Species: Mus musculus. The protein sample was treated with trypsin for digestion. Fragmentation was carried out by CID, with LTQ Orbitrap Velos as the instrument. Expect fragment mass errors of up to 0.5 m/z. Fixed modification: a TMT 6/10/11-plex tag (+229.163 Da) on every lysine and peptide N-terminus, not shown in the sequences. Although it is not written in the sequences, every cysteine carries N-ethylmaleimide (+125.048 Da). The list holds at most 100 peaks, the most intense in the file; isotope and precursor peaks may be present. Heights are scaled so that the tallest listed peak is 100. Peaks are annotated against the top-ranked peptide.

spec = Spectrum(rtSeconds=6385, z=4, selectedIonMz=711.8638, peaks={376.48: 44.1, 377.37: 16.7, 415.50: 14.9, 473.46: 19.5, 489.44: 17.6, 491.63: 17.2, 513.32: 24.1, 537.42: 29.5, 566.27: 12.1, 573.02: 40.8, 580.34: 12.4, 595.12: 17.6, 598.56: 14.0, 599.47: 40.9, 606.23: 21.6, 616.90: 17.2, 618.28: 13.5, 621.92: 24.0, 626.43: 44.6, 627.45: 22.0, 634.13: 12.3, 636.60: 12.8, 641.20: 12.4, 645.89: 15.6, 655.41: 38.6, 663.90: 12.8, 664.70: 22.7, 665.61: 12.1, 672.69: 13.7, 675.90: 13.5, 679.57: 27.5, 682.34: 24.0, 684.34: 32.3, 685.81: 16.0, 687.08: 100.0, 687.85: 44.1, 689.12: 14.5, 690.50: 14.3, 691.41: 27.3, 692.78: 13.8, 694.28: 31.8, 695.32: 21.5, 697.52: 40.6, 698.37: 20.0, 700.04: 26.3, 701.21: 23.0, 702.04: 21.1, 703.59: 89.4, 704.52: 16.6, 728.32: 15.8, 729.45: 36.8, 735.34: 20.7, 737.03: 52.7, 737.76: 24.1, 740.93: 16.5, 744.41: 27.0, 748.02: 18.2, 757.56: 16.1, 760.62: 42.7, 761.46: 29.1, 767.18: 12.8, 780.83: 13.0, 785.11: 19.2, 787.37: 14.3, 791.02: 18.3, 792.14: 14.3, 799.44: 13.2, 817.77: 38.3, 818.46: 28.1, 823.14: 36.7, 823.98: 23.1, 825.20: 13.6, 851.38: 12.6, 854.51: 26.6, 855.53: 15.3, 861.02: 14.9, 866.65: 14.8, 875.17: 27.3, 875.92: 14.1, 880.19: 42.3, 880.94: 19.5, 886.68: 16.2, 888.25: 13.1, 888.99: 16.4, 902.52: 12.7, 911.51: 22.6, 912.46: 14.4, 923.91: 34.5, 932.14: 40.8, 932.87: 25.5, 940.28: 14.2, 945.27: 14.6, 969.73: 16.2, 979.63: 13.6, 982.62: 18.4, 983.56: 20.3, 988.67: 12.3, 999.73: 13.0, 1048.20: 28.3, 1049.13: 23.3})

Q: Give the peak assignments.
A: 376.48 (y(1)), 580.34 (y(3)), 573.02 (y(9) 2+), 687.08 (y(10) 2+), 760.62 (y(11) 2+), 817.77 (y(12) 2+), 875.17 (y(13) 2+), 932.14 (y(14) 2+), 513.32 (b(3)), 626.43 (b(4)), 854.51 (b(5)), 911.51 (b(6)), 982.62 (b(7)), 737.03 (b(11) 2+), 886.68 (b(13) 2+), 627.45 (b(4) 13C), 855.53 (b(5) 13C), 912.46 (b(6) 13C)

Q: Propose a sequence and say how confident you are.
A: AIVICGANDNFCAGADIHGFK (99%)

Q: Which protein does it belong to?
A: Peroxisomal bifunctional enzyme (Ehhadh, Q9DBM2), residues 47 to 67.

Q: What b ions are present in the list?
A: b3, b4, b5, b6, b7, b11 and b13.

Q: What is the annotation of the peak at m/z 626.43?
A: The annotation at m/z 626.43 is b(4), which stands for the first 4 residues (AIVI), charge 1+.